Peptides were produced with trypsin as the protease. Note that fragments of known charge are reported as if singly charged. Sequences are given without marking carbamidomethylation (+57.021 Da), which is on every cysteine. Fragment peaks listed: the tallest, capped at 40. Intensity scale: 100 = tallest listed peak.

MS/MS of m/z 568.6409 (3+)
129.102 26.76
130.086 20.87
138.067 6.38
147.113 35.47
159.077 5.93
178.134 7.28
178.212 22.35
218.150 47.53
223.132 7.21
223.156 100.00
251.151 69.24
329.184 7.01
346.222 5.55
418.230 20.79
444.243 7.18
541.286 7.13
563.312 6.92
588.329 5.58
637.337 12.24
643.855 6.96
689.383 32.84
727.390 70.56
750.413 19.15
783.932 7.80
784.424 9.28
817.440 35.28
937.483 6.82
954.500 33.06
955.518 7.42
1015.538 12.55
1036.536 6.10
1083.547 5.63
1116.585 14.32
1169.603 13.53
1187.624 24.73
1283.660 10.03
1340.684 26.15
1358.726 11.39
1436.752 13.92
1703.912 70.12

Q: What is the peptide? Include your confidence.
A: HILGSIEHQTAVAEAK
Estimated probability: 0.99

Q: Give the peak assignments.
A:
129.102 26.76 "y(1)-18"
130.086 20.87 "y(1)-17"
138.067 6.38 "unassigned"
147.113 35.47 "y(1)"
159.077 5.93 "unassigned"
178.134 7.28 "unassigned"
178.212 22.35 "unassigned"
218.150 47.53 "y(2)"
223.132 7.21 "unassigned"
223.156 100.00 "a(2)"
251.151 69.24 "b(2)"
329.184 7.01 "y(3)-18"
346.222 5.55 "b(3)-18"
418.230 20.79 "y(4)"
444.243 7.18 "b(8)^2+"
541.286 7.13 "unassigned"
563.312 6.92 "unassigned"
588.329 5.58 "y(6)"
637.337 12.24 "unassigned"
643.855 6.96 "b(12)^2+"
689.383 32.84 "y(7)"
727.390 70.56 "y(14)^2+"
750.413 19.15 "b(7)"
783.932 7.80 "y(15)^2+"
784.424 9.28 "unassigned"
817.440 35.28 "y(8)"
937.483 6.82 "y(9)-17"
954.500 33.06 "y(9)"
955.518 7.42 "unassigned"
1015.538 12.55 "b(9)"
1036.536 6.10 "unassigned"
1083.547 5.63 "y(10)"
1116.585 14.32 "b(10)"
1169.603 13.53 "b(11)-18"
1187.624 24.73 "b(11)"
1283.660 10.03 "y(12)"
1340.684 26.15 "y(13)"
1358.726 11.39 "unassigned"
1436.752 13.92 "y(14)-17"
1703.912 70.12 "precursor"